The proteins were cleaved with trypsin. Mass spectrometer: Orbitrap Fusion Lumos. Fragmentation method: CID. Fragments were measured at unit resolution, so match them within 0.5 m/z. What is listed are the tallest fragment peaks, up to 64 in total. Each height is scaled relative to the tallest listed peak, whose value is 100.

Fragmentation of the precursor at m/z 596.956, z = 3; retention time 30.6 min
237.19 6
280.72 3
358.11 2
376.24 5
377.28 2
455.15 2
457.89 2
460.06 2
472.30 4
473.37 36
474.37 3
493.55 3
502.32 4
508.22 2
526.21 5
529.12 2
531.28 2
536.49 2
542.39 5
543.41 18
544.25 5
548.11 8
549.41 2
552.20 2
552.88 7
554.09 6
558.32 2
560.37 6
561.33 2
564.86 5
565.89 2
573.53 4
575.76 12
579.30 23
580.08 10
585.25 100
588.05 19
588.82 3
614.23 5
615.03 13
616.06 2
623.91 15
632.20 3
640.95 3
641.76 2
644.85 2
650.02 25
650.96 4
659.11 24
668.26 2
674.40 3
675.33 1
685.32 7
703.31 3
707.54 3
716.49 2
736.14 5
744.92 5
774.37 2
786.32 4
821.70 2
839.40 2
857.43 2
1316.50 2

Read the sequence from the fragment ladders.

The precursor at m/z 596.956 with charge 3+ has a neutral mass of 1787.846 Da.

y-ion ladder, read starting at the C-terminus, from H2O plus a proton (19.018):
y1 376.24: +357.22 = K(+229.16)
y2 473.37: +97.13 = P
y3 560.37: +87.00 = S
y4 674.40: +114.03 = N
The whole peptide (MH+) lies 1114.45 above the last y ion, matching a stretch of undetermined residues

b-ion series, N-terminus onward, starting at 1.007 (a proton):
b? 358.11: +357.10 = possibly K(+229.16)
b? 472.30: +114.19 = N
b? 614.23: +141.93 = possibly A + A
b? 685.32: +71.09 = A
b? 786.32: +101.00 = T
b? 857.43: +71.11 = A

Between the cleavages of b 857.43 and y 674.40, by the precursor mass: 258.03 = possibly E + E

These singly charged ions give only part of the sequence: <gap 357.10>N<gap 141.93>ATA<gap 258.03>NSPK[TMT6plex].

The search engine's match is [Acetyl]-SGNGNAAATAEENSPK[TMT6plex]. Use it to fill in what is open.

357.10 Da is [Acetyl]-SGNG, whose residues add up to 357.128.
141.93 Da is AA, whose residues add up to 142.074.
258.03 Da is EE, whose residues add up to 258.085.
The whole peptide comes to 1787.849 Da, against 1787.846 measured.

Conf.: 99%
Annotation: 237.19 [y2++] | 280.72 [y3++] | 358.11 [b4+] | 376.24 [y1+] | 377.28 [y1+ isotope] | 472.30 [b5+] | 473.37 [y2+] | 474.37 [y2+ isotope] | 502.32 [y7++] | 526.21 [b6-NH3+] | 542.39 [y3-H2O+] | 543.41 [y3-NH3+ or b6+] | 552.88 [y8++] | 558.32 [b12++] | 560.37 [y3+] | 561.33 [y3+ isotope] | 579.30 [y9-H2O++] | 588.05 [y9++] | 614.23 [b7+] | 615.03 [y10-H2O++ or b13++] | 623.91 [y10++] | 650.02 [b14-H2O++] | 659.11 [b14++ or y11++] | 668.26 [b8-NH3+] | 674.40 [y4+] | 675.33 [y4+ isotope] | 685.32 [b8+] | 716.49 [y12++] | 744.92 [y13++] | 786.32 [b9+] | 857.43 [b10+]